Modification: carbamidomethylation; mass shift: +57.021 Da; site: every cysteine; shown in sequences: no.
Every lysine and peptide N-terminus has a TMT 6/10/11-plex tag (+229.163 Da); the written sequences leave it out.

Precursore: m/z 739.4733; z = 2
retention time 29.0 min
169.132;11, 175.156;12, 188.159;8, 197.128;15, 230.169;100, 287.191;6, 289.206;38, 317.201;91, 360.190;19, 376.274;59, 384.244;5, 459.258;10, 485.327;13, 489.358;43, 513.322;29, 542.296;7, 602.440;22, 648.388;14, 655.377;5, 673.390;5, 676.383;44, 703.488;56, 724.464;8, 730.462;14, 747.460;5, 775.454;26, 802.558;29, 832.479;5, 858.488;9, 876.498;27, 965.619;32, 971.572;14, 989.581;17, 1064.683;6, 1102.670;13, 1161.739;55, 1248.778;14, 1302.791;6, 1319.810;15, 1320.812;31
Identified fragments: 169.132 [internal PV-CO], 197.128 [internal PV], 230.169 [whole tag], 289.206 [a1], 317.201 [b1], 360.190 [internal PVY], 376.274 [y1], 459.258 [internal PVYV], 485.327 [a3], 489.358 [y2], 513.322 [b3], 602.440 [y3], 648.388 [a4], 673.390 [internal PVYVTI], 676.383 [b4], 703.488 [y4], 730.462 [parent-H2O^2], 747.460 [a5], 775.454 [b5], 802.558 [y5], 858.488 [b6-H2O], 876.498 [b6], 965.619 [y6], 971.572 [b7-H2O], 989.581 [b7], 1064.683 [y7], 1102.670 [b8], 1161.739 [y8]
Assignment: SPVYVTILK (confidence 99%)
PTMs: only the fixed ones
Elemental formula: C65[13C]8H122N12[15N]2O17
Error: -0.1 ppm
From protein: Aminopeptidase (NPEPPS, A0A8V0ZZ05)
Location: 701-709
Taxon: Gallus gallus
Precursor neutral mass: 1476.932 Da
Stretches of unproven order: none

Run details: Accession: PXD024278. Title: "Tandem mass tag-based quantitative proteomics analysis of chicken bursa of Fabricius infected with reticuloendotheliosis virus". Source organism: Gallus gallus. Recorded for this sample: strain: specific-pathogen-free chicken; material: bursa of Fabricius; fraction: 5. The peptides result from digestion with trypsin. Measured on Q Exactive Plus (HCD).